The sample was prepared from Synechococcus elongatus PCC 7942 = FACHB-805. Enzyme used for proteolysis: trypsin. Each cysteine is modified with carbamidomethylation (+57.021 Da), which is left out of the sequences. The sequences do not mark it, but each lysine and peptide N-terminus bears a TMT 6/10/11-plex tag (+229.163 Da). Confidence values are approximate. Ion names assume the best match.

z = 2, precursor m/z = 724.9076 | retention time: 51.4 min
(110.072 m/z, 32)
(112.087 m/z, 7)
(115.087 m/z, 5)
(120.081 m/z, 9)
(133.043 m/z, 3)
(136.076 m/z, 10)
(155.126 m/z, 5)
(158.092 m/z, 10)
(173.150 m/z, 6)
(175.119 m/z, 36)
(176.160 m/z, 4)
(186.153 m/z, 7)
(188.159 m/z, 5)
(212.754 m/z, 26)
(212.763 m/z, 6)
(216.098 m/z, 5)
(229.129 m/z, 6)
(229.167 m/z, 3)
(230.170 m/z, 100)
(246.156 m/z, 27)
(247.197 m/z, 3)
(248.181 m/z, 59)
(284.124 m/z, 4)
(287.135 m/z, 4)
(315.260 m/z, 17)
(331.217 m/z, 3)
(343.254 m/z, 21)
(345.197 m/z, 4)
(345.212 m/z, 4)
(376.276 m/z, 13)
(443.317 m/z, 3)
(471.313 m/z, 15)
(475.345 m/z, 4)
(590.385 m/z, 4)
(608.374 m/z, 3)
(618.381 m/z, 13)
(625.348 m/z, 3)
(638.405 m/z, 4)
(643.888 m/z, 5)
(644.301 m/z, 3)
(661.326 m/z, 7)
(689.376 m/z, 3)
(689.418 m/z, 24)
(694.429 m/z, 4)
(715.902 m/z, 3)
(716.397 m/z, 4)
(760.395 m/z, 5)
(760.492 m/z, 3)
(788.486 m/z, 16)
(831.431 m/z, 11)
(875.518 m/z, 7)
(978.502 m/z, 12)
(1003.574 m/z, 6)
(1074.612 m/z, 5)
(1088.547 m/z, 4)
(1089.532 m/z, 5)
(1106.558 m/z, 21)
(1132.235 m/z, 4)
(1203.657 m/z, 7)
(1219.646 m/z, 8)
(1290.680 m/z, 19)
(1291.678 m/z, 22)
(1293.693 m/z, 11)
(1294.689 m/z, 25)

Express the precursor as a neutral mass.
1447.801 Da; that is (m/z − 1.00728) times 2.

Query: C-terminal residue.
Arginine, i.e. R.

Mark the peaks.
ion	m/z
y1 +R	175.119
y2 +A	246.156
y6	661.326
y7 +V	760.395
y8 +A	831.431
y9 +F	978.502
y10 +Q	1106.558
b1 +L	343.254
b2 +Q	471.313
b3 +F	618.381
b4 +A	689.418
b5 +V	788.486
b6 +S	875.518
b7 +Q	1003.574
b8 +A	1074.612
b9 +E	1203.657
y1-NH3	158.092
y2-NH3	229.129
y6-NH3	644.301
y10-H2O	1088.547
y10-NH3	1089.532
a1	315.260
a2	443.317
a3	590.385
a5	760.492
precursor-H2O^2+	715.902
precursor-NH3^2+	716.397
int. SQ	216.098
int. SQA	287.135
imm R-NH3	112.087
imm F	120.081
tag ion	230.170

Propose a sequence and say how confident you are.
LQFAVSQAEAR - 99%

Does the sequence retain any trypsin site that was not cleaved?
None present.

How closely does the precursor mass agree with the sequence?
The mass error is +1.4 ppm, as the calculated m/z is 724.9066.